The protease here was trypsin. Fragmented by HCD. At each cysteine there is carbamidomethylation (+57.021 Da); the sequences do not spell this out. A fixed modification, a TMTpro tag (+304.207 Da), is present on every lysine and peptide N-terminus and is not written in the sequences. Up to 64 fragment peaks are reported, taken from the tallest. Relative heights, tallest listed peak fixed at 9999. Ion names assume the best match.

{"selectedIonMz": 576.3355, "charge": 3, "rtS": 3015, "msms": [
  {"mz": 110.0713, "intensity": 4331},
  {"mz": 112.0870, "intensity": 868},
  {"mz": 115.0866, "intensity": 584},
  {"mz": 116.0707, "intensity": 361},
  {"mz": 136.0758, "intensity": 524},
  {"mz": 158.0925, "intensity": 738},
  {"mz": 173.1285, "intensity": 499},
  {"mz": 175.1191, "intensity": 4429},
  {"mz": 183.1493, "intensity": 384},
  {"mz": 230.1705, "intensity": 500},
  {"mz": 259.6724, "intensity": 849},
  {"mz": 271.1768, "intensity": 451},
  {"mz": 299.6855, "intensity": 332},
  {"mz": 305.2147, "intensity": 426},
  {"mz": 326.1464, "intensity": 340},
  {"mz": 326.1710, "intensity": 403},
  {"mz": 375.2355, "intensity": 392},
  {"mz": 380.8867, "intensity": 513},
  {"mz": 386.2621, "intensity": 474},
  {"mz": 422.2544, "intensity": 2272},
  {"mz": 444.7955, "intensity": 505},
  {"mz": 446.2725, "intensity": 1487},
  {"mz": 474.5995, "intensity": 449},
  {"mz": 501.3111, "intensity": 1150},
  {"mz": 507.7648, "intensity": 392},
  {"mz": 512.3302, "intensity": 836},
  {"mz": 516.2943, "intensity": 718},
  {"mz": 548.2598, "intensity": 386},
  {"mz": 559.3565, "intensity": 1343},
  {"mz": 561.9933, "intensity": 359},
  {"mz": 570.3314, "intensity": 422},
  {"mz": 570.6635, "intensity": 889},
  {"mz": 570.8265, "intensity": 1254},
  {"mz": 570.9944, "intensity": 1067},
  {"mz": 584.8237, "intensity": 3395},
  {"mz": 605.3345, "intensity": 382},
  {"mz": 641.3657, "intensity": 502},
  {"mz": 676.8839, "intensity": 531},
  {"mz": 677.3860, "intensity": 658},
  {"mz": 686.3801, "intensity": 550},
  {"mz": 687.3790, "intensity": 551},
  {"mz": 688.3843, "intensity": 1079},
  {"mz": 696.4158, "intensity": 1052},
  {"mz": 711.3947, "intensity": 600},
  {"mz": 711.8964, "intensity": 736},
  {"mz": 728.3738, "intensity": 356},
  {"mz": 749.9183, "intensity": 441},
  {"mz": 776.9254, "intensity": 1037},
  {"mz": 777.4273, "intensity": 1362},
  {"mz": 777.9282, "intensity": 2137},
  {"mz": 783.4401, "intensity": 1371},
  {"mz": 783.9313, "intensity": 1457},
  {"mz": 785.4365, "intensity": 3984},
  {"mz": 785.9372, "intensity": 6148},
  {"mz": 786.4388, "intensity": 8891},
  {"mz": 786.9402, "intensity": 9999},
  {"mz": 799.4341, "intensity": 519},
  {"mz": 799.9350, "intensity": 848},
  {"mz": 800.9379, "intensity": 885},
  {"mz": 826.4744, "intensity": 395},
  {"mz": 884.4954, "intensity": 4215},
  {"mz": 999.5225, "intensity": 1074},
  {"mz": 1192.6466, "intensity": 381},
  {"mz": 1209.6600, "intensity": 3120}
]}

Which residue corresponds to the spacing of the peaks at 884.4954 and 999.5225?
Gap 115.0271: aspartate (D), residue mass 115.0269.

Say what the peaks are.
* 175.12 = y1
* 110.07 = immonium H
* 884.50 = y8
* 584.82 = b8++
* 1209.66 = y11
* 422.25 = b5++
* 446.27 = y4
* 783.44 = y7
* 559.36 = y5
* 501.31 = b2-NH3
* 999.52 = y9
* 570.99 = p-NH3+++ isotope
* 696.42 = y6
* 570.66 = p-NH3+++
* 112.09 = immonium R-NH3
* 259.67 = b2++
* 158.09 = y1-NH3
* 711.90 = b11-H2O++ isotope
* 516.29 = b7++
* 677.39 = b10++ isotope
* 711.39 = b11-H2O++
* 676.88 = b10++
* 641.37 = b9++
* 271.18 = y2-NH3
* 305.21 = cleaved tag
* 570.33 = p-H2O+++
* 326.17 = internal-PLD
* 826.47 = b5-NH3
* 375.24 = y3
* 605.33 = y11++
* 326.15 = internal-TSH
* 299.69 = b3-NH3++

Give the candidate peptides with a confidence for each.
GRPLDTSHIASIR
How sure: very high, 99%
Also possible: -

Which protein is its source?
5-oxoprolinase (Oplah, Q8K010, Mus musculus), residues 66 to 78.

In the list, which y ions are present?
y1, y3, y4, y5, y6, y7, y8, y9 and y11.